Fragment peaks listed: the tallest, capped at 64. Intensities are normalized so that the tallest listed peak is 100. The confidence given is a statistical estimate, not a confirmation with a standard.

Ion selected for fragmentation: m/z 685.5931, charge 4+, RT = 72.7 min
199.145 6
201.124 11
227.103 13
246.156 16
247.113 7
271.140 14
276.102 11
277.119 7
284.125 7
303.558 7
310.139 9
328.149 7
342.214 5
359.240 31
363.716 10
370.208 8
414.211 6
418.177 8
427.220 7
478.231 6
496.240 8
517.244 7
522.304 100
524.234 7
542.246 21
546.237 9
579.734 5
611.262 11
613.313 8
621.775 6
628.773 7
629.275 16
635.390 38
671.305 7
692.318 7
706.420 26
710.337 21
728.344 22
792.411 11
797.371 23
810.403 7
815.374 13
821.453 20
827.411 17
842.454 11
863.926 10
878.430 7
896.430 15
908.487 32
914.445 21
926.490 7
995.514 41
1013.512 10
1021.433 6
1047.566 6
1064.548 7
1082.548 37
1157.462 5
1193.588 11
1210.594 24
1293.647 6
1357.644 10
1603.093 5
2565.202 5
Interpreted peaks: 246.16 (y_2 +AR); 359.24 (y_3 +L); 522.30 (y_4 +Y); 635.39 (y_5 +I); 706.42 (y_6 +A); 821.45 (y_7 +D); 908.49 (y_8 +S); 995.51 (y_9 +S); 1082.55 (y_10 +S); 1210.59 (y_11 +Q); 1357.64 (y_12 +M(ox)); 863.93 (y_16++); 613.31 (b_6); 728.34 (b_7 +D); 815.37 (b_8 +S); 914.45 (b_9 +V); 1013.51 (b_10 +V); 2565.20 (b_25); 342.21 (y_3-NH3); 1064.55 (y_10-H2O); 1193.59 (y_11-NH3); 1293.65 (y_12-CH4SO); 496.24 (b_5-H2O); 710.34 (b_7-H2O); 797.37 (b_8-H2O); 896.43 (b_9-H2O); 199.15 (int(VV)); 201.12 (int(TV)); 227.10 (int(PE)); 247.11 (int(VM(ox))); 271.14 (int(VGN)); 276.10 (int(M(ox)Q)); 310.14 (int(PET-H2O)); 328.15 (int(PET)); 370.21 (int(VVGN)); 418.18 (int(GNVM(ox))); 427.22 (int(PETV)); 542.25 (int(PETVD)); 629.28 (int(PETVDS))
Putative peptide: VSPETVDSVVVGNVM(ox)QSSSDAIYLAR - 99%
Modified residues: oxidation on M15 | Molecular formula: C116H191N31O43S | Monoisotopic mass: 2738.3433 Da | Precursor mass error: +0.0 ppm | Share of listed intensity explained: 78%

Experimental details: Source organism: Bos taurus. Sample details: strain: German Holstein; material: kidney cortex and medulla; medium: total mixed ration, 15% crude protein. Proteins were subjected to digestion with trypsin. Acquisition was done on Q Exactive HF.